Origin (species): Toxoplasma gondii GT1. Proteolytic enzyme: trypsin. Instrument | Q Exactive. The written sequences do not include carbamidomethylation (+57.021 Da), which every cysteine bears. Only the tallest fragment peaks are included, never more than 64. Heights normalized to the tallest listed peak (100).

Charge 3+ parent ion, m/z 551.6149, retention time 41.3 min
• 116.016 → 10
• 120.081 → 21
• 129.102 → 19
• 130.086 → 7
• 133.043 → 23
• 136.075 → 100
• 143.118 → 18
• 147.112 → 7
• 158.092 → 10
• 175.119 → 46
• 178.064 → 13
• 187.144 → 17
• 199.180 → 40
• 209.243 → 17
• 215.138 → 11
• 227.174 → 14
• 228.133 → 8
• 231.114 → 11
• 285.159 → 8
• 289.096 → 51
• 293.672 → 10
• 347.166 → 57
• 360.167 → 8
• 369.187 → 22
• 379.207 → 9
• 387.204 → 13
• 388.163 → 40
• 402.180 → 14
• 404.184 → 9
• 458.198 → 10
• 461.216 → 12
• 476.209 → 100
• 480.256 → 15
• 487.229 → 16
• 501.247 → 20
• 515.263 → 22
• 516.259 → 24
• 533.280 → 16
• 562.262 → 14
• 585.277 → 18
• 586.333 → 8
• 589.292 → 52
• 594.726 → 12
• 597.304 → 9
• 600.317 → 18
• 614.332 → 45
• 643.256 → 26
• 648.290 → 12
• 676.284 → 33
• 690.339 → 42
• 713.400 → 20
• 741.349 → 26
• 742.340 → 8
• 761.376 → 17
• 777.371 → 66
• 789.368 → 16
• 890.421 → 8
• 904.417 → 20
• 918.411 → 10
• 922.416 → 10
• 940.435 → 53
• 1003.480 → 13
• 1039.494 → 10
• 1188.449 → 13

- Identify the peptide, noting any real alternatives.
    IICQVVYSTIEGDR (confidence 0.99)

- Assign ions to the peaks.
  immonium Y 136.075; y4 476.209; y7 777.371; y3 347.166; y8 940.435; y5 589.292; internal CQ 289.096; y1 175.119; b5 614.332; y6 690.339; internal CQV 388.163; a2 199.180; immonium C(cam) 133.043; b4 515.263; b6 713.400; internal ICQV 501.247; y13-H2O^2+ 761.376; internal TI-CO 187.144; internal CQVV 487.229; internal ICQ 402.180; b2 227.174; b3 387.204; internal TI 215.138; y8-H2O 922.416; y4-H2O 458.198; y1-NH3 158.092; y9 1039.494; b5-NH3 597.304; internal QV 228.133; a5 586.333